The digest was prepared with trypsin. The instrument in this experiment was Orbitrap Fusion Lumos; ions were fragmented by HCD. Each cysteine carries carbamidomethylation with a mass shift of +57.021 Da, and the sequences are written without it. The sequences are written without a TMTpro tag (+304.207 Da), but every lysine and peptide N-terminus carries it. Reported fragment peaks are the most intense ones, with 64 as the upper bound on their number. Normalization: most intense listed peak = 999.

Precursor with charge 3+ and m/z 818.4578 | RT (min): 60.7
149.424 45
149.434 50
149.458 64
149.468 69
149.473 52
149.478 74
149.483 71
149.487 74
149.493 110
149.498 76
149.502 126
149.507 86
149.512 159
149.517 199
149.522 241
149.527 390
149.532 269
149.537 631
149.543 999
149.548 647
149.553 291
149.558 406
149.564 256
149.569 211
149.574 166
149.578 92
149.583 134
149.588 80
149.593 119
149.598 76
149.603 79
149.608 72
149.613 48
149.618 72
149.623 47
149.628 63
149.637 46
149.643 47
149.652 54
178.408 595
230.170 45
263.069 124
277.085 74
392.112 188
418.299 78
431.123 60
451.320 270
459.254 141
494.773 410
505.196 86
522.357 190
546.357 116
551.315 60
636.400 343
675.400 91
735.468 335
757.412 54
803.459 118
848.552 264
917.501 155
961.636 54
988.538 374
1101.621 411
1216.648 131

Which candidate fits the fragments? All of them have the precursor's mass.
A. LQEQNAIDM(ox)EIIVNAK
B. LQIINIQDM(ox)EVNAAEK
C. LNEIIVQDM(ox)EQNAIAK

Answer: A, LQEQNAIDM(ox)EIIVNAK. b and y ions that find a matching peak: 14 for A, 3 for B and 3 for C.

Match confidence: 99%
Interpreted peaks: 451.320 [y1], 522.357 [y2], 636.400 [y3], 735.468 [y4], 848.552 [y5], 961.636 [y6], 418.299 [b1], 546.357 [b2], 675.400 [b3], 803.459 [b4], 917.501 [b5], 988.538 [b6], 1101.621 [b7], 1216.648 [b8], 392.112 [internal-DM(ox)E], 505.196 [internal-IDM(ox)E]